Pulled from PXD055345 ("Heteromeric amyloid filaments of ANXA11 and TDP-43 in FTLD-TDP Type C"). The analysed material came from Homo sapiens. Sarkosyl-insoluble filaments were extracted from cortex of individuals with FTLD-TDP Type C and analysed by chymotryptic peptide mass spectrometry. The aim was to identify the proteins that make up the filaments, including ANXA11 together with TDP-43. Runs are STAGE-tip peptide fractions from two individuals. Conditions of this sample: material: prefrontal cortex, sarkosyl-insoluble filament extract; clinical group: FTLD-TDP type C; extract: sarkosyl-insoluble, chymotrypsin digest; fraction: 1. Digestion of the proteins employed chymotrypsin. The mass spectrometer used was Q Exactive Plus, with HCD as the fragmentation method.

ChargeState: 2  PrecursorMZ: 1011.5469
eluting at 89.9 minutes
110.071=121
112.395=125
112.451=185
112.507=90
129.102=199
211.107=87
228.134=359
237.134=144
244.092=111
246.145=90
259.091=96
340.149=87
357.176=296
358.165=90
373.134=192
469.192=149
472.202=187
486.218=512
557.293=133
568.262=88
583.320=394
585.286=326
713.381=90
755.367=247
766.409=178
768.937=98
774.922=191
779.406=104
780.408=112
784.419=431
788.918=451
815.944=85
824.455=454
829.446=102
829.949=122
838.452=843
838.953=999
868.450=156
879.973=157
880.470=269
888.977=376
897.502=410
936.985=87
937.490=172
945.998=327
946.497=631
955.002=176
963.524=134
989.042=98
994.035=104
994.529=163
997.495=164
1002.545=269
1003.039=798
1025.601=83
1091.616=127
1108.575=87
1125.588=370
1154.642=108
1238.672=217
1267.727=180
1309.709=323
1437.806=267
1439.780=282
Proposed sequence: LNEQ(deam)VKAIKELGDHVTNL
Reliability: 0.95
Mods: deamidation on Q4; Chemical formula: C88H148N24O30; Calculated monoisotopic mass: 2021.0793 Da; Explained intensity: 88%; Cleavages seen: 16 of 17; Protein's organism: Homo sapiens; Precursor neutral mass: 2021.079 Da
Assignments:
110.071=121 [immonium H]
112.395=125 [unknown]
112.451=185 [unknown]
112.507=90 [unknown]
129.102=199 [unknown]
211.107=87 [b2-NH3]
228.134=359 [b2]
237.134=144 [internal HV]
244.092=111 [internal NE]
246.145=90 [y2]
259.091=96 [internal EQ(deam)]
340.149=87 [b3-NH3]
357.176=296 [b3]
358.165=90 [unknown]
373.134=192 [internal NEQ(deam)]
469.192=149 [b4-NH3]
472.202=187 [internal NEQ(deam)V]
486.218=512 [b4]
557.293=133 [a5]
568.262=88 [b5-NH3]
583.320=394 [y5]
585.286=326 [b5]
713.381=90 [b6]
755.367=247 [y7]
766.409=178 [b7-H2O]
768.937=98 [y14(2+)]
774.922=191 [unknown]
779.406=104 [unknown]
780.408=112 [b14-NH3(2+)]
784.419=431 [b7]
788.918=451 [b14(2+)]
815.944=85 [unknown]
824.455=454 [y15-H2O(2+)]
829.446=102 [b15-H2O(2+)]
829.949=122 [b15-H2O(2+) iso1]
838.452=843 [b15(2+)]
838.953=999 [b15(2+) iso1]
868.450=156 [y8]
879.973=157 [b16-H2O(2+)]
880.470=269 [b8-NH3]
888.977=376 [b16(2+)]
897.502=410 [b8]
936.985=87 [b17-H2O(2+)]
937.490=172 [b17-NH3(2+)]
945.998=327 [b17(2+)]
946.497=631 [y17-NH3(2+)]
955.002=176 [y17(2+)]
963.524=134 [unknown]
989.042=98 [unknown]
994.035=104 [unknown]
994.529=163 [unknown]
997.495=164 [y9]
1002.545=269 [parent-H2O(2+)]
1003.039=798 [parent-NH3(2+)]
1025.601=83 [b9]
1091.616=127 [unknown]
1108.575=87 [unknown]
1125.588=370 [y10]
1154.642=108 [b10]
1238.672=217 [y11]
1267.727=180 [b11]
1309.709=323 [y12]
1437.806=267 [y13]
1439.780=282 [b13]